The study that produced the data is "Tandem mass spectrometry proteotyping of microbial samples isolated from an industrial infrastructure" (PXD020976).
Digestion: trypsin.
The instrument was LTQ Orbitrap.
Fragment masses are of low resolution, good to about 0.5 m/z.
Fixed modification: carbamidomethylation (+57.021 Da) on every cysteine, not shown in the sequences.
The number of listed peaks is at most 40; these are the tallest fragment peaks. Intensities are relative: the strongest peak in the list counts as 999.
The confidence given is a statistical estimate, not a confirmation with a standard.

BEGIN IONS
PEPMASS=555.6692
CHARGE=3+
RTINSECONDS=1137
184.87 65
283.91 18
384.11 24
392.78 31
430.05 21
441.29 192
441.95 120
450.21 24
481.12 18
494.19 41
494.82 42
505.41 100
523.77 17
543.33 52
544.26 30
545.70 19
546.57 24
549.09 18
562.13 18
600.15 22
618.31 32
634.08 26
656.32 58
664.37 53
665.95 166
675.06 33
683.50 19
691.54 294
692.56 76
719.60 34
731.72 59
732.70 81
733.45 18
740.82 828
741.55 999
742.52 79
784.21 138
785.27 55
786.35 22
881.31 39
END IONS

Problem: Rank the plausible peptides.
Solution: ALVDKEQPQLIILGK [99%]

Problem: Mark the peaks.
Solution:
430.05 → y4
543.33 → y5
691.54 → y12^2
740.82 → y13^2
184.87 → b2
784.21 → b7
618.31 → b11^2
675.06 → b12^2
665.95 → b12-18^2
441.29 → y8^2 or b8^2
505.41 → y9^2 or b9^2
785.27 → b7 M+1

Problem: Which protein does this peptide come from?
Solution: Electron transfer flavoprotein subunit beta (GJQ57_20005, A0A7X2HQR1, Ralstonia pickettii), residues 103 to 117; it is shared, with other genes numbering 3.

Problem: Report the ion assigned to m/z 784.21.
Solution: That's b7 at m/z 784.21, in other words the first 7 residues (ALVDKEQ), charge 1+.

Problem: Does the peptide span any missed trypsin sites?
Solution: Yes, 1: after K5.

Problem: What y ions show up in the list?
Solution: y4, y5, y12 and y13.